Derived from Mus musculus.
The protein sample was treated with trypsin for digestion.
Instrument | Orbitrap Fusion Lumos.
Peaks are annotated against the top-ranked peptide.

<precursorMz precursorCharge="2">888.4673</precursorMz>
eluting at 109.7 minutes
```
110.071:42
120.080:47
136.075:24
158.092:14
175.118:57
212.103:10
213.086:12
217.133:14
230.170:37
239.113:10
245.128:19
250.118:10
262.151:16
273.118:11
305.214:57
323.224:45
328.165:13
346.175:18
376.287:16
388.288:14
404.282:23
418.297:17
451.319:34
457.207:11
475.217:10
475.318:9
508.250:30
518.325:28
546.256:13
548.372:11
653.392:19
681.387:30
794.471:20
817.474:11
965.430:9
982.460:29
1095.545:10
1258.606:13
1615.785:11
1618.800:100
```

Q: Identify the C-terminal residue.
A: R (arginine).

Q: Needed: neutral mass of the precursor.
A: (m/z − 1.00728) × 2 = 1774.920 Da.

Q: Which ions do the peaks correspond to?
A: 175.118 = y1, 508.250 = y4, 982.460 = y8, 1095.545 = y9, 1258.606 = y10, 404.282 = b1, 518.325 = b2, 681.387 = b3, 794.471 = b4, 158.092 = y1-NH3, 273.118 = y2-NH3, 965.430 = y8-NH3, 376.287 = a1, 653.392 = a3, 217.133 = internal PF-CO, 245.128 = internal PF, 328.165 = internal PFT-H2O, 346.175 = internal PFT, 475.217 = internal PFTE, 546.256 = internal PFTEA, 120.080 = Imm-F, 136.075 = Imm-Y, 305.214 = whole tag

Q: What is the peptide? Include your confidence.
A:
1) (tmtpro)-VNYLPFTEAFDR, 0.99

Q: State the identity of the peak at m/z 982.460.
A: For m/z 982.460, the assignment is y8: the last 8 residues (PFTEAFDR), charge 1+.

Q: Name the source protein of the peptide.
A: Selenoprotein N (Selenon, D3Z2R5), residues 394 to 405.

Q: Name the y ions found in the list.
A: y1, y4, y8, y9 and y10.

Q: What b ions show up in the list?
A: b1, b2, b3 and b4.